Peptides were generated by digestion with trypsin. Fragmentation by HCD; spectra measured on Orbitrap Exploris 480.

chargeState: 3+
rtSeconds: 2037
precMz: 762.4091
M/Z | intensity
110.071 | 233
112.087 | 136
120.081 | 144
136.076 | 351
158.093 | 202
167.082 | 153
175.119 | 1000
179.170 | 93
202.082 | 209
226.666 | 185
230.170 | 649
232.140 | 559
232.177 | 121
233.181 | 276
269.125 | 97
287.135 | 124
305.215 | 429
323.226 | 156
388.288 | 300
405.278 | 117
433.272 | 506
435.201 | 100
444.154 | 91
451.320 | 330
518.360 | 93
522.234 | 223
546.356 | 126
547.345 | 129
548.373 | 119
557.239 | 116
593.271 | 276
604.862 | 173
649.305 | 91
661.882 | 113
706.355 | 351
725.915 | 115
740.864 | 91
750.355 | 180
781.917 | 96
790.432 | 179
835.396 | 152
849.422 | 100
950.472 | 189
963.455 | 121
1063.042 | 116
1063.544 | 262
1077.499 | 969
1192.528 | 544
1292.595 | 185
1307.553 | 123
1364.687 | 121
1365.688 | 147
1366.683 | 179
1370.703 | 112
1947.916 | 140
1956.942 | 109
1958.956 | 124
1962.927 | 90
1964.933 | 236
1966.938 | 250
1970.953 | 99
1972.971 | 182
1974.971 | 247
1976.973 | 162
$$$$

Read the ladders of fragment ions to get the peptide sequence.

A precursor at m/z 762.4091 with charge 3+ means a neutral mass of 2284.205 Da.

Reading from the C-terminal end, the y series starts at water plus a proton (19.018):
y1 175.119: +156.101 = R
y3 435.201: +260.082 = a gap that may be E + M (this step gives no order)
y4 522.234: +87.033 = S
y5 593.271: +71.037 = A
y6 706.355: +113.084 = L/I
y7 835.396: +129.041 = E
y8 963.455: +128.059 = Q
y9 1077.499: +114.044 = N
y10 1192.528: +115.029 = D
y11 1307.553: +115.025 = D
Delta mass, final y ion to intact peptide (MH+): 977.66 = residues left unassigned

From a start of one proton (1.007), the b ions read from the N-terminal end:
b1 433.272: +432.265 = Q with the terminal +304.21
b2 546.356: +113.084 = L/I

Between the cleavages of b 546.356 and y 1307.553, by the precursor mass: 432.31 = K(+304.21)

That gives [+304.2071]-QLK[+304.2071]DDNQELAS[gap 260.082]R; these steps do not settle the rest. Any L could be I.

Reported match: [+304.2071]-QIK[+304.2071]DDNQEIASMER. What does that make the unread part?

260.082 Da is ME, whose residues add up to 260.083.
Its calculated mass is 2284.198 Da, and the precursor gives 2284.205.

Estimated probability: 99%
Ion assignments: 112.09 imm(R-NH3); 158.09 y1-NH3; 175.12 y1; 287.14 y2-NH3; 305.22 cleaved tag; 405.28 a1; 433.27 b1; 435.20 y3; 518.36 a2; 522.23 y4; 546.36 b2; 547.35 b4++; 593.27 y5; 604.86 b5++; 661.88 b6++; 706.36 y6; 725.92 b7++; 781.92 b8-NH3++; 790.43 b8++; 835.40 y7; 963.46 y8; 1077.50 y9; 1192.53 y10; 1307.55 y11